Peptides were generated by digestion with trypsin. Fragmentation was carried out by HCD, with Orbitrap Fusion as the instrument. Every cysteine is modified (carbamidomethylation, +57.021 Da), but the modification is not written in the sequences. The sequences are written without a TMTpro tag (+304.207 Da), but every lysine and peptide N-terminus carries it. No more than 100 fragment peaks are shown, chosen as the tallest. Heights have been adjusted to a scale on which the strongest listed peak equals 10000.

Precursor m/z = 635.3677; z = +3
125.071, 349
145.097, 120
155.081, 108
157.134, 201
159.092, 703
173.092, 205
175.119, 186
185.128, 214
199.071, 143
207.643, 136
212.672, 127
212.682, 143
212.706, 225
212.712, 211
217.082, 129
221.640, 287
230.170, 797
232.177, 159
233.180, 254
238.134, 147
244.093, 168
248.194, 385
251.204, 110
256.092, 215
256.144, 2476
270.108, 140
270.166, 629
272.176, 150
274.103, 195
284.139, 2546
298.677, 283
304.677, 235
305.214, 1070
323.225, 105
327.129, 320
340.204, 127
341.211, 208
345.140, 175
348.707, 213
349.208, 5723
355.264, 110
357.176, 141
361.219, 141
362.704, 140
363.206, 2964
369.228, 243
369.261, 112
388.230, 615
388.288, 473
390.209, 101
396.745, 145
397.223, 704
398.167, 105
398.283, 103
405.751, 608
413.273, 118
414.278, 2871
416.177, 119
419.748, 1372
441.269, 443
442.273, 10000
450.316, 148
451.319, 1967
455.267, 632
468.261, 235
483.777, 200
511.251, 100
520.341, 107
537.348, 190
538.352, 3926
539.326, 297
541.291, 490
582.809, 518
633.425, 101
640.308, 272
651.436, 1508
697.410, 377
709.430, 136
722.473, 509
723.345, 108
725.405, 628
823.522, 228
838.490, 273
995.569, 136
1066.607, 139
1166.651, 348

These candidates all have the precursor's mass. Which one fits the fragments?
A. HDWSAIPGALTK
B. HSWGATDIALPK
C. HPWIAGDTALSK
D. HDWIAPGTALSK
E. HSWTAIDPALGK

C
Tally of matched b and y ions: 3 for A, 3 for B, 18 for C, 8 for D and 3 for E.

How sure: high
Peak annotations: 451.32 y1; 538.35 y2; 651.44 y3; 722.47 y4; 823.52 y5; 995.57 y7; 1066.61 y8; 442.27 b1; 221.64 b1(2+); 539.33 b2; 270.17 b2(2+); 725.41 b3; 363.21 b3(2+); 838.49 b4; 419.75 b4(2+); 455.27 b5(2+); 483.78 b6(2+); 541.29 b7(2+); 520.34 y2-18; 633.43 y3-18; 582.81 b8-18(2+); 414.28 a1; 697.41 a3; 145.10 int TA-28; 155.08 int TA-18; 157.13 int IA-28; 173.09 int TA; 185.13 int IA; 199.07 int DT-18; 217.08 int DT; 244.09 int AGD; 256.09 int GDT-18; 256.14 int PW-28; 274.10 int GDT; 284.14 int PW; 345.14 int AGDT; 357.18 int IAGD; 397.22 int PWI; 468.26 int PWIA; 640.31 int PWIAGD; 159.09 imm W; 305.21 whole tag